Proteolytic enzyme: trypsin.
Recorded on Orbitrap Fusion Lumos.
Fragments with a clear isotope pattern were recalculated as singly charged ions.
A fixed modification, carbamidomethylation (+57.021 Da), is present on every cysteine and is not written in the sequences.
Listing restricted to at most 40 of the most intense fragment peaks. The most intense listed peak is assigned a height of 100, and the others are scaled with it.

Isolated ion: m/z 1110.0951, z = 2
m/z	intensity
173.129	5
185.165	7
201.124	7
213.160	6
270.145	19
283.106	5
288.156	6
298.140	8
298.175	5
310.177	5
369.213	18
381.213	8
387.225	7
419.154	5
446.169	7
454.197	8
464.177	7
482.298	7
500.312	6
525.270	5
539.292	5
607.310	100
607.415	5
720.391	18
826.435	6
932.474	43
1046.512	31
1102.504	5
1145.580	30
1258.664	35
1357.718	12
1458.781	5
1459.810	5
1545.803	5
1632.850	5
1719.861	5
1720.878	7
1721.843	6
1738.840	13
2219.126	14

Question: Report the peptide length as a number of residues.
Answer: 21 residues.

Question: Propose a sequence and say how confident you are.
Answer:
  SLSVLSSSTVIVNPDIPEAYK (very strong)

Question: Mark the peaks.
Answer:
173.129 → a2
185.165 → int. VL-CO
201.124 → b2
213.160 → int. VL
270.145 → b3-H2O
288.156 → b3
298.140 → int. PEA
310.177 → y2
369.213 → b4-H2O
381.213 → y3
387.225 → b4
482.298 → b5-H2O
500.312 → b5
607.310 → y5
720.391 → y6
932.474 → y8
1046.512 → y9
1145.580 → y10
1258.664 → y11
1357.718 → y12
1458.781 → y13
1545.803 → y14
1632.850 → y15
1719.861 → y16
1720.878 → y16 isotope